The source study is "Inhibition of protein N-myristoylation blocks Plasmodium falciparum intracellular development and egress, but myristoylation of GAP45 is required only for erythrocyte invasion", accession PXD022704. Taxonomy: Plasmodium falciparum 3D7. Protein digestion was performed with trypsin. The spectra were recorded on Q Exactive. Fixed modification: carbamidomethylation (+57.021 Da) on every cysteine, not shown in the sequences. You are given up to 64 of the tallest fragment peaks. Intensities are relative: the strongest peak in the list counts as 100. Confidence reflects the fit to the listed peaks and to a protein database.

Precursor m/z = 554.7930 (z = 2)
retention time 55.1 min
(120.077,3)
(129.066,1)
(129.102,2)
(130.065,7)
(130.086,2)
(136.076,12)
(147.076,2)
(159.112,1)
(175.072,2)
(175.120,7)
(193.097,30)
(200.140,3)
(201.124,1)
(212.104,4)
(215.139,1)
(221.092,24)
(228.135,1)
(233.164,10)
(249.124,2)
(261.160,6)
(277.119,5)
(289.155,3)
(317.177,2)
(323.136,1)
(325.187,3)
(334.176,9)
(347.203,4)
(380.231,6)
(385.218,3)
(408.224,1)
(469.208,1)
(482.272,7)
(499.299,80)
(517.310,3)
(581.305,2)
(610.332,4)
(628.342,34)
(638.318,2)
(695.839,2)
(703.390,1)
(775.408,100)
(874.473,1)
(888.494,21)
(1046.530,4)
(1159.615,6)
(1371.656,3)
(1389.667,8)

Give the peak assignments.
m/z 175.120: y_1
m/z 499.299: y_4
m/z 628.342: y_5
m/z 775.408: y_6
m/z 888.494: y_7
m/z 221.092: b_2
m/z 334.176: b_3
m/z 385.218: y_3-NH3
m/z 482.272: y_4-NH3
m/z 610.332: y_5-H2O
m/z 193.097: a_2
m/z 200.140: NI-CO internal
m/z 212.104: PN internal
m/z 228.135: NI internal
m/z 233.164: IF-CO internal
m/z 249.124: FE-CO internal
m/z 261.160: IF internal
m/z 277.119: FE internal
m/z 325.187: PNI internal
m/z 136.076: Y immonium

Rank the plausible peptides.
GYIFEPNIR - 0.99

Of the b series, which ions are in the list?
b2 and b3.

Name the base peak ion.
m/z 775.408 is due to y_6, that is, the last 6 residues (FEPNIR), charge 1+.

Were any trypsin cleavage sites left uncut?
None present.

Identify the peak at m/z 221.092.
m/z 221.092, ion b_2, the first 2 residues (GY), charge 1+.